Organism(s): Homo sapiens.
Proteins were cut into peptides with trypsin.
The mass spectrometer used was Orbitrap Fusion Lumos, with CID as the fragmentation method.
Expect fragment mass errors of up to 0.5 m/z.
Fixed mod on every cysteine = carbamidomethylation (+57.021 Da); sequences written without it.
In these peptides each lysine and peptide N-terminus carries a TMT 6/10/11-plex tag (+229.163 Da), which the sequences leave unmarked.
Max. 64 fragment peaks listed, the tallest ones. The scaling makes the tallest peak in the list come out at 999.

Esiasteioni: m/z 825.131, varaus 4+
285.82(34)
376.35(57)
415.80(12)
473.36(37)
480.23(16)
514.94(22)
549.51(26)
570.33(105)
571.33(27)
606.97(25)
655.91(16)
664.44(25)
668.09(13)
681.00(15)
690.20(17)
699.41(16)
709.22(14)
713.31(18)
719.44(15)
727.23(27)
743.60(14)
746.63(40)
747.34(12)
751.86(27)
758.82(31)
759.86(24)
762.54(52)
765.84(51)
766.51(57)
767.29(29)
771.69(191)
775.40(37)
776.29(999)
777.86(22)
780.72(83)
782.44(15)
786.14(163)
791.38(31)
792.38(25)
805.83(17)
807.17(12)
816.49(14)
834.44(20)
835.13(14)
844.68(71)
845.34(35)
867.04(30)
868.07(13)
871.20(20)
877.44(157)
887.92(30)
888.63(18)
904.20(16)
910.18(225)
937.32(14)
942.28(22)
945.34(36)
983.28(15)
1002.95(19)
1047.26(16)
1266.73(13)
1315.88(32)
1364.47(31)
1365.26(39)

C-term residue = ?
Lysine, K.

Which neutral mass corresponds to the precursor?
(m/z − 1.00728) × 4 = 3296.495 Da.

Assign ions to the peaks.
376.35 is y1+, 473.36 is y2+, 570.33 is y3+, 285.82 is y3++, 765.84 is y9++, 549.51 is y10+++, 887.92 is y11++, 780.72 is y15+++, 762.54 is b8++, 514.94 is b5-H3PO4++, 777.86 is b9-H3PO4++, 1315.88 is b16-H3PO4++, 877.44 is b16-H3PO4+++, 910.18 is b16+++ or b17-H3PO4+++, 571.33 is y3+ M+1

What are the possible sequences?
NKEES[Phospho]S[Phospho]DDEDKESEEEPPK
Confidence in the match: near certain

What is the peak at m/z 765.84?
The peak at m/z 765.84 is assigned to y9++, which represents the last 9 residues (KESEEEPPK), charge 2+.

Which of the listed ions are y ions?
y1, y2, y3, y9, y10, y11 and y15.

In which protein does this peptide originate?
Protein DEK (DEK, P35659), residues 239 to 257.

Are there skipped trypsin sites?
n = 2; after K2 and K11.